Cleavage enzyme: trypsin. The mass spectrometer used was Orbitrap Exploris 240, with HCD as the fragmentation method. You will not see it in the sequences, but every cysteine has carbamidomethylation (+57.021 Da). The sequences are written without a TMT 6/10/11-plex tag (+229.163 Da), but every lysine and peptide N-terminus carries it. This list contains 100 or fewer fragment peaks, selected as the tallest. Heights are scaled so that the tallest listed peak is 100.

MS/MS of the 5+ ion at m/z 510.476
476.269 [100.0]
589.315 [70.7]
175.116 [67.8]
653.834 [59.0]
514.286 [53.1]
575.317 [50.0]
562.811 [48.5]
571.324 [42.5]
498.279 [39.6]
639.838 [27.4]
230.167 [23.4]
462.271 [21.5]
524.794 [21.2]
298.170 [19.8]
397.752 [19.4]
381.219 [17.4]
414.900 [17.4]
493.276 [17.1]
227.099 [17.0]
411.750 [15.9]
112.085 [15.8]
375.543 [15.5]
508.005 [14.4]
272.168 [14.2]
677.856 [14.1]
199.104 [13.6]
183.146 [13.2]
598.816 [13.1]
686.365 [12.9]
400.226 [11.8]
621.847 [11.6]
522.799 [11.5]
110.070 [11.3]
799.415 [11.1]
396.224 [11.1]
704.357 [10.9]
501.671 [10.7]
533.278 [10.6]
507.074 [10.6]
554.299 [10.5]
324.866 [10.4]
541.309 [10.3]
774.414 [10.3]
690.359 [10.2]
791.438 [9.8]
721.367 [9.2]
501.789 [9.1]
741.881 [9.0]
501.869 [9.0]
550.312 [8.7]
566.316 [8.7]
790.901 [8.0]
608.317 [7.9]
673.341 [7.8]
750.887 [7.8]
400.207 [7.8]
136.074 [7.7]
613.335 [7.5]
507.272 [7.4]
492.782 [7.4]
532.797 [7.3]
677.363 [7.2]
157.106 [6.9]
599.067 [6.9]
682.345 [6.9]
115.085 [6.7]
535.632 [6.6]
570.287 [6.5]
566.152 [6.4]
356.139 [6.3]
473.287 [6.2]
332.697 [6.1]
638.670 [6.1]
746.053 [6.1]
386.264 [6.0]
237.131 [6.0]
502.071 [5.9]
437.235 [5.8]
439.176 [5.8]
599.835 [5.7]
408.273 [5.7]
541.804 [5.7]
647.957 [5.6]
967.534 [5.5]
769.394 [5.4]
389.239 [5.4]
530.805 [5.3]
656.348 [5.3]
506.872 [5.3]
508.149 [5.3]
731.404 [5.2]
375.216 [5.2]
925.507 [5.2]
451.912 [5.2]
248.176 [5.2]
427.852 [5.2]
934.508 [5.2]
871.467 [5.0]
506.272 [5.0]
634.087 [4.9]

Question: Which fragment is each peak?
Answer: 175.116 = y1 +R, 791.438 = y6, 396.224 = y6^2, 522.799 = y8^2 +PR, 571.324 = y9^2 +P, 381.219 = y9^3, 621.847 = y10^2 +T, 414.900 = y10^3, 686.365 = y11^2 +E, 750.887 = y12^2 +E, 799.415 = y13^2 +P, 533.278 = y13^3, 411.750 = b5^2, 476.269 = b6^2 +E, 524.794 = b7^2 +P, 589.315 = b8^2 +E, 653.834 = b9^2 +E, 704.357 = b10^2 +T, 157.106 = y1-18, 677.363 = y5-17, 774.414 = y6-17, 514.286 = y8-17^2, 562.811 = y9-17^2, 613.335 = y10-17^2, 677.856 = y11-17^2, 741.881 = y12-18^2, 790.901 = y13-17^2, 498.279 = b2-17, 298.170 = b3-17^2, 934.508 = b6-17, 506.872 = parent-18^5, 507.074 = parent-17^5, 199.104 = int(TP), 227.099 = int(EP), 356.139 = int(EPE), 437.235 = int(PPIE), 112.085 = R-17 immonium, 136.074 = Y immonium, 230.167 = tag ion, 507.272 = parent-17^5 iso1

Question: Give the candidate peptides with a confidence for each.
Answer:
#1 ERPPIEPEETPPRPSLYRR (almost certain, 98%)

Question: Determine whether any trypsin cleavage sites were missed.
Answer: 1, namely after R18.

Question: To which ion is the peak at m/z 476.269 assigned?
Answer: mz=476.269; ion=b6^2; description=the first 6 residues (ERPPIE), charge 2+

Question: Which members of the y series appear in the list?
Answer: y1, y6, y8, y9, y10, y11, y12 and y13.